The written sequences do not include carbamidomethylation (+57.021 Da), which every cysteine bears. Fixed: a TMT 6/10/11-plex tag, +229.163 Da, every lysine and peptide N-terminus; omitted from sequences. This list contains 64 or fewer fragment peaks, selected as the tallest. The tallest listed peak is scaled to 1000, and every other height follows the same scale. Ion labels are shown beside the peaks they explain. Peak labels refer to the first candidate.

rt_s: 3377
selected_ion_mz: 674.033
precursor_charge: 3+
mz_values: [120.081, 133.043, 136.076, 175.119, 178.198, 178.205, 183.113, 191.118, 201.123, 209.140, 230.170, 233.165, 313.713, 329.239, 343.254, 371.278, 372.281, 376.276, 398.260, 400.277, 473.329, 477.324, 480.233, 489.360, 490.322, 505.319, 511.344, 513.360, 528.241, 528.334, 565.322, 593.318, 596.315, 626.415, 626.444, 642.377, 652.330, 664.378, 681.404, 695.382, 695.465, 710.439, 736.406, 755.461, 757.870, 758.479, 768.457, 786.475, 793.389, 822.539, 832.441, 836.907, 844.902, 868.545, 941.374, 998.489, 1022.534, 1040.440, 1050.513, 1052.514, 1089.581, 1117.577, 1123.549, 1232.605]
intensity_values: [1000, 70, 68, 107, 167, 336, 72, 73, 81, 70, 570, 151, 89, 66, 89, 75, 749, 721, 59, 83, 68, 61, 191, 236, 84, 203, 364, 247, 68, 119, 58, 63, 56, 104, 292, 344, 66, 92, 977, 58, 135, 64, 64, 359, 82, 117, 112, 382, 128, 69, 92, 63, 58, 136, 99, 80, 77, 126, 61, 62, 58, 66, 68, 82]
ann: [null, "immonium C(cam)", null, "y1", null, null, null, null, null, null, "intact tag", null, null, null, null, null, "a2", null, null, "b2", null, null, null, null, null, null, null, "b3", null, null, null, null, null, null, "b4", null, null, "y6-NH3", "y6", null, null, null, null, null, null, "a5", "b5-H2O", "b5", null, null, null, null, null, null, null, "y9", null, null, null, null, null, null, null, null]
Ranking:
#1 GILLCHVDSDPPAQLR: fairly confident
PTMs: only the fixed ones; Formula: C85[13C]4H147N24[15N]O26S; Intensity explained: 35%; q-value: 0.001; Protein's organism: Mus musculus

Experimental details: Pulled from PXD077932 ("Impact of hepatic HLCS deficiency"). Source species: Mus musculus. Experimental condition: run type: fraction series; material: liver; genotype: Hlcs floxed; time: 24 h fasted; tmt mix: eGFP-injected control and iCre-injected Hlcs liver knockout; fraction: 6. Proteins were cut into peptides with trypsin. Fragmentation by HCD; spectra measured on Orbitrap Fusion Lumos.